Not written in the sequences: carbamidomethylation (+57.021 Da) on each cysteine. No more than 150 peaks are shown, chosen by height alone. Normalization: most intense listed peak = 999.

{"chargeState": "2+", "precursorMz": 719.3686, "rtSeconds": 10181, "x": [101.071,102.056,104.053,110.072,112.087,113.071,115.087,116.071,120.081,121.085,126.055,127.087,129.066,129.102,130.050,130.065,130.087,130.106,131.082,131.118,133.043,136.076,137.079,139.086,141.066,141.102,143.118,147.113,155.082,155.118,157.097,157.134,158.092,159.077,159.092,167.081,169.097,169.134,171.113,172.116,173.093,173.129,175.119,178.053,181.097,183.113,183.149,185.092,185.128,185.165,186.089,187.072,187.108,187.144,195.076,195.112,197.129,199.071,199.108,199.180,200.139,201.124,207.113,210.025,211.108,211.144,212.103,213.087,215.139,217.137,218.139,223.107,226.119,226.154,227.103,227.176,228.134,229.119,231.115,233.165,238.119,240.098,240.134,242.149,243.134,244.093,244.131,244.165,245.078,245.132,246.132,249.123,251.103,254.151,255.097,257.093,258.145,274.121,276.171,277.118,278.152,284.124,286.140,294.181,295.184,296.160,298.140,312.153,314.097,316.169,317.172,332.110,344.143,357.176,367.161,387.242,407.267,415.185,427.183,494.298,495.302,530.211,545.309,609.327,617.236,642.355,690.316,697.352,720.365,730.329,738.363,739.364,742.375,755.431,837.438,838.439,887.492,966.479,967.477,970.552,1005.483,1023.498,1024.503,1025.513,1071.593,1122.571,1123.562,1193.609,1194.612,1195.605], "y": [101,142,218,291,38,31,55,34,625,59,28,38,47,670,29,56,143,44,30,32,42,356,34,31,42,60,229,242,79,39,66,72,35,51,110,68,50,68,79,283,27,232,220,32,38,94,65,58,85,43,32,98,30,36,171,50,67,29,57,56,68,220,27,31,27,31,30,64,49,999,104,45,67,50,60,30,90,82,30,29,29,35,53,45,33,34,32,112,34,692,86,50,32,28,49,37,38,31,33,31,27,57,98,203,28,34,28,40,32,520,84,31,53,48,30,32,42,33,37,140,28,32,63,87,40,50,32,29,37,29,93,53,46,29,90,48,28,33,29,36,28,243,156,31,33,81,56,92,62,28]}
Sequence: MLAVGEVEDSIFK
ID confidence: very strong
Elemental formula: C64H104N14O21S | Theoretical neutral mass: 1436.7221 Da | Precursor mass error: +0.4 ppm | Bond coverage: 11 of 12 | Protein's organism: Homo sapiens | Observed mass: 1436.723 Da | Residues whose order the peaks leave open: M1-L2
Labelled peaks:
y1: 147.113
y2: 294.181
y3: 407.267
y4: 494.298
y5: 609.327
y6: 738.363
y7: 837.438
y8: 966.479
y9: 1023.498
y10: 1122.571
y11: 1193.609
b2: 245.132
b3: 316.169
y1-H2O: 129.102
y1-NH3: 130.087
y2-H2O: 276.171
y9-H2O: 1005.483
a2: 217.137
int AV-CO: 143.118
int VG: 157.097
int LA-CO: 157.134
int GE-CO: 159.077
int AV: 171.113
int SI-CO: 173.129
int SI-H2O: 183.113
int LA: 185.128
int GE: 187.072
int SI: 201.124
int EV-H2O: 211.108
int AVG: 228.134
int EV: 229.119
int ED: 245.078
int VGE: 286.140
int EDS-H2O: 314.097
int EDS: 332.110
int VED: 344.143
int AVGE: 357.176
int GEVE: 415.185
imm(E): 102.056
imm(M): 104.053
imm(F): 120.081
imm(F)+i: 121.085
a2+i: 218.139
b2+i: 246.132
y2+i: 295.184
b3+i: 317.172
y4+i: 495.302
y6+i: 739.364
y7+i: 838.439
y8+i: 967.477
y9+i: 1024.503
y9+2i: 1025.513
y11+i: 1194.612
y11+2i: 1195.605

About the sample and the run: The sample derives from Homo sapiens. Recorded for this sample: material: peripheral blood mononuclear cells; treatment: inflammatory stimulation plus dexamethasone; extract: nuclear proteins; method: Q Exactive LC-MS/MS. The peptide ions were fragmented by HCD.